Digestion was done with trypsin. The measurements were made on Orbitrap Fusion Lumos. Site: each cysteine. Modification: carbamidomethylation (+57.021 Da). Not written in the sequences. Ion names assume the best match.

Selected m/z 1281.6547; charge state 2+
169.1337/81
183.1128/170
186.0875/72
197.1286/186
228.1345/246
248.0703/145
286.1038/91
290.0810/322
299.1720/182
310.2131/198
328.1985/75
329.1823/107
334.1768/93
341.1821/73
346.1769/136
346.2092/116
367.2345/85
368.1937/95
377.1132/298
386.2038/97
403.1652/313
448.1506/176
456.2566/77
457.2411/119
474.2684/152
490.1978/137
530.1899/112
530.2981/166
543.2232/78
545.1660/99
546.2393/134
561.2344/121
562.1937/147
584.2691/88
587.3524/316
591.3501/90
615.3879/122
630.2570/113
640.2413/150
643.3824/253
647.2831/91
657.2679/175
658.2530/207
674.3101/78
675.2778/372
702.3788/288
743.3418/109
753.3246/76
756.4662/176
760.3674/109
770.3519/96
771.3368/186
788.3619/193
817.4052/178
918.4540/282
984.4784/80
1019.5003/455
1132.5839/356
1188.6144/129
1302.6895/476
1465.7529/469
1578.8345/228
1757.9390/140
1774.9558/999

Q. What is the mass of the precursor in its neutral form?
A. The value is 2561.295 Da, the product of (m/z − 1.00728) and 2.

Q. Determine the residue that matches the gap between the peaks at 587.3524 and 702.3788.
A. The residue matching the gap of 115.0264 is aspartate (D), residue mass 115.0269.

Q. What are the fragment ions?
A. {"169.1337": "int PV-CO", "186.0875": "int NA", "197.1286": "int PV", "228.1345": "b2", "248.0703": "int SC", "290.0810": "int CE", "299.1720": "b3", "310.2131": "int IPV", "328.1985": "y3-H2O", "329.1823": "y3-NH3", "334.1768": "int IYG", "346.2092": "y3", "368.1937": "b4-H2O", "377.1132": "int SCE", "386.2038": "b4", "403.1652": "int CEI", "448.1506": "int ASCE", "456.2566": "y4-H2O", "457.2411": "y4-NH3", "474.2684": "y4", "490.1978": "int SCEI", "530.2981": "int PVIYG", "546.2393": "b5", "587.3524": "y5", "643.3824": "int PVIYGL", "647.2831": "a6", "657.2679": "b6-H2O", "658.2530": "b6-NH3", "675.2778": "b6", "702.3788": "y6", "760.3674": "a7", "770.3519": "b7-H2O", "771.3368": "b7-NH3", "788.3619": "b7", "817.4052": "y7", "918.4540": "y8", "984.4784": "b9", "1019.5003": "y9", "1132.5839": "y10", "1302.6895": "y12", "1465.7529": "y13", "1578.8345": "y14", "1757.9390": "y16-NH3", "1774.9558": "y16"}

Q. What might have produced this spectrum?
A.
  LNASCEIPVIYGLLTTDDLQQAK - confident, 99%

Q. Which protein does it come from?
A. 6,7-dimethyl-8-ribityllumazine synthase (ribH, A0A0T7AQ11), residues 112 to 134.

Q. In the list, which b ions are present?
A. b2, b3, b4, b5, b6, b7 and b9.

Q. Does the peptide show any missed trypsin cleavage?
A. Count: 0.

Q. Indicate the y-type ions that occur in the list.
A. y3, y4, y5, y6, y7, y8, y9, y10, y12, y13, y14 and y16.